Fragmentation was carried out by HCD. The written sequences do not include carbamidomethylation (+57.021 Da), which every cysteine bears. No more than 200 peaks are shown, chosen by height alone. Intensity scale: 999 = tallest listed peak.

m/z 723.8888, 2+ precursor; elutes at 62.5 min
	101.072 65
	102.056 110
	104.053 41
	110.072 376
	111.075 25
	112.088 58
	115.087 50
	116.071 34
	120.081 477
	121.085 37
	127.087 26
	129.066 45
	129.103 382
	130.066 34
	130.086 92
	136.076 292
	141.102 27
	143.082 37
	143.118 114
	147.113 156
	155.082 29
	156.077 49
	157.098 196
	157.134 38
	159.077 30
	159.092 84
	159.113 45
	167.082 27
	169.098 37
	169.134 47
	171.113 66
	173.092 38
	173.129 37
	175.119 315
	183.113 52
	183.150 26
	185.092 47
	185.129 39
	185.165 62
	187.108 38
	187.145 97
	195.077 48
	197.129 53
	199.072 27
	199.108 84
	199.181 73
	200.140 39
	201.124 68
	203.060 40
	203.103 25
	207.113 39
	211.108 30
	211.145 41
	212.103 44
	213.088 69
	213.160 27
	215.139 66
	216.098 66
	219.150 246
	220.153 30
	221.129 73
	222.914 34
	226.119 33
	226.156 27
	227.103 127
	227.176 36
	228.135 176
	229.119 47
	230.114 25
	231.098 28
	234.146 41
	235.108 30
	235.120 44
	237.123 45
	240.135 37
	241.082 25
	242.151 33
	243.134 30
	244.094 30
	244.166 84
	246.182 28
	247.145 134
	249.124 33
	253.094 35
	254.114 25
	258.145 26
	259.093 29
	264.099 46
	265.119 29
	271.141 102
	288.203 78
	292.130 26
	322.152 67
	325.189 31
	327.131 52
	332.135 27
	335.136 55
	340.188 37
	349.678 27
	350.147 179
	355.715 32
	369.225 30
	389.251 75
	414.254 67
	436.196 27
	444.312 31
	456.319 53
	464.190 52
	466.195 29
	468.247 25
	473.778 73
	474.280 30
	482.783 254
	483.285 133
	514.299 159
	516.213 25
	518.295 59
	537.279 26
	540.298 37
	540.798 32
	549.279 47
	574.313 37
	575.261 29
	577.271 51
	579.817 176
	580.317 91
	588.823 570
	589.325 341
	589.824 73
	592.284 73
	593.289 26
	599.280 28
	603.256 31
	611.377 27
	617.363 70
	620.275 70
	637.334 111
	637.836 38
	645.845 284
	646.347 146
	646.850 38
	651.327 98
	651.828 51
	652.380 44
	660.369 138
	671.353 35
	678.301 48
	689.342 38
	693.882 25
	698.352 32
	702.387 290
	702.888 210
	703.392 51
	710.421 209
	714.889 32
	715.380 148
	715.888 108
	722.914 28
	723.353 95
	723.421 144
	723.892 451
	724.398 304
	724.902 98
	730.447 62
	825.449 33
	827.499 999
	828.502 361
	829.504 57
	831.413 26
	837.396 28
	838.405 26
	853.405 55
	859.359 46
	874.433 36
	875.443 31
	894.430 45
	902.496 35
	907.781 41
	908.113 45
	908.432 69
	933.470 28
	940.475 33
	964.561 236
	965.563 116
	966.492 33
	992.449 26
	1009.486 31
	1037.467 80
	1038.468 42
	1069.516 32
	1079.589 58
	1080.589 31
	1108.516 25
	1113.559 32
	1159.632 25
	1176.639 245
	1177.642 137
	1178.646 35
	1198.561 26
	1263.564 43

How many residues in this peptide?
12 amino acid residues.

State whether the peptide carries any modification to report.
Yes; carbamylation on the N-terminus.

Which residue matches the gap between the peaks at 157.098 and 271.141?
Subtraction gives 114.043, which matches the residue mass of asparagine (N) (114.043).

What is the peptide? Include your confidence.
#1 (carb)-INPDHPIVETLR (confidence 0.99)

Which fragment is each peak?
102.056 [Imm-E]; 110.072 [Imm-H]; 111.075 [Imm-H 13C]; 112.088 [Imm-R-NH3]; 129.103 [a1]; 157.098 [b1]; 175.119 [y1]; 183.150 [int(PI-CO)]; 185.092 [int(PD-CO)]; 185.165 [int(IV-CO)]; 187.145 [int(TL-CO)]; 197.129 [int(TL-H2O)]; 201.124 [int(VE-CO)]; 203.103 [int(ET-CO)]; 211.108 [int(VE-H2O)]; 211.145 [int(PI)]; 212.103 [int(NP)]; 213.088 [int(PD)]; 213.160 [int(IV)]; 215.139 [int(TL)]; 229.119 [int(VE)]; 231.098 [int(ET)]; 235.120 [int(HP)]; 253.094 [int(DH)]; 254.114 [b2-NH3]; 271.141 [b2]; 288.203 [y2]; 327.131 [int(NPD)]; 350.147 [int(PDH)]; 389.251 [y3]; 414.254 [y7 2+]; 464.190 [int(NPDH)]; 466.195 [b4-NH3]; 473.778 [y8-H2O 2+]; 474.280 [y8-H2O 2+ 13C]; 482.783 [y8 2+]; 483.285 [y8 2+ 13C]; 518.295 [y4]; 540.298 [y9 2+]; 540.798 [y9 2+ 13C]; 579.817 [y10-H2O 2+]; 580.317 [y10-H2O 2+ 13C]; 588.823 [y10 2+]; 589.325 [y10 2+ 13C]; 589.824 [y10 2+ 13C2]; 592.284 [a5]; 593.289 [a5 13C]; 603.256 [b5-NH3]; 617.363 [y5]; 620.275 [b5]; 637.334 [y11-NH3 2+]; 637.836 [y11-NH3 2+ 13C]; 645.845 [y11 2+]; 646.347 [y11 2+ 13C]; 646.850 [y11 2+ 13C2]; 714.889 [precursor-H2O 2+]; 715.380 [precursor-NH3 2+]; 715.888 [precursor-NH3 2+ 13C]; 723.892 [precursor 2+]; 724.398 [precursor 2+ 13C]; 724.902 [precursor 2+ 13C2]; 730.447 [y6]; 827.499 [y7]; 828.502 [y7 13C]; 829.504 [y7 13C2]; 964.561 [y8]; 965.563 [y8 13C]; 1079.589 [y9]; 1080.589 [y9 13C]; 1176.639 [y10]; 1177.642 [y10 13C]; 1178.646 [y10 13C2]

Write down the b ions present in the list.
b1, b2 and b5.

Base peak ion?
m/z 827.499 = y7; the last 7 residues (PIVETLR), charge 1+.

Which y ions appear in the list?
y1, y2, y3, y4, y5, y6, y7, y8, y9, y10 and y11.